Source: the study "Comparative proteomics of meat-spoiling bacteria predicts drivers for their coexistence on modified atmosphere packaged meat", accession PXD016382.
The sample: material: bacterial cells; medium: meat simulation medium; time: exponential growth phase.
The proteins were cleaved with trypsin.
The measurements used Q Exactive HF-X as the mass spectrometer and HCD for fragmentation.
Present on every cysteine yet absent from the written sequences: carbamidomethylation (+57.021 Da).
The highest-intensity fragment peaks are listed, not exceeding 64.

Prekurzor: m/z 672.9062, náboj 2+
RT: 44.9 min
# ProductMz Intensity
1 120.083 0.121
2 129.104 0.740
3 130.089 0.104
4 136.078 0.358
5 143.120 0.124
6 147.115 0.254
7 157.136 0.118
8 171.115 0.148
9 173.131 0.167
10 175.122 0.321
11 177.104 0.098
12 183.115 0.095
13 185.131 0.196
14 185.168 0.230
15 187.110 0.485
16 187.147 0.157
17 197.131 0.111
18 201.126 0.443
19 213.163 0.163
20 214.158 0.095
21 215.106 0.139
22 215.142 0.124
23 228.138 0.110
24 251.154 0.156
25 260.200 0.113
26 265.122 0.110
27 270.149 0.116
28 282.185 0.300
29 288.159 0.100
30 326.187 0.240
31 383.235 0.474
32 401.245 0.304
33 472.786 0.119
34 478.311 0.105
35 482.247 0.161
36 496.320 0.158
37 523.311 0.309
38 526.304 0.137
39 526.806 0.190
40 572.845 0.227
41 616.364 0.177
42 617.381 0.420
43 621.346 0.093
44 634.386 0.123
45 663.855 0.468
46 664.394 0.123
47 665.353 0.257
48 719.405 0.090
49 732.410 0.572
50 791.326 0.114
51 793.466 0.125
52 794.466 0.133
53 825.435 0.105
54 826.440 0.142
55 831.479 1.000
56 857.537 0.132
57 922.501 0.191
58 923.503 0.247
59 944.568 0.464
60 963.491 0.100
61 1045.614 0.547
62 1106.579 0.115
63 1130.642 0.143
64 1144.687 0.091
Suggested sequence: LSVTIVDSLNKR
Reliability: very high
Elemental formula: C58H105N17O19
Theoretical neutral mass: 1343.7773 Da
Mass error: +15.3 ppm
Share of listed intensity explained: 57%
Bond coverage: 8 of 11
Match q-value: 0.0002
Neutral mass: 1343.798 Da
Peaks accounted for:
173.131 a2
175.122 y1
183.115 b2-H2O
185.168 internal IV-CO
187.110 internal SV
187.147 internal TI-CO
197.131 internal TI-H2O
201.126 b2
213.163 internal IV
215.106 internal VD
215.142 internal TI
228.138 internal LN
270.149 internal SVT-H2O
282.185 b3-H2O
288.159 internal SVT
383.235 b4-H2O
401.245 b4
472.786 y8²⁺
496.320 b5-H2O
523.311 y9²⁺
572.845 y10²⁺
616.364 y11²⁺
617.381 y5
664.394 p-NH3²⁺
732.410 y6
831.479 y7
944.568 y8
1045.614 y9
1144.687 y10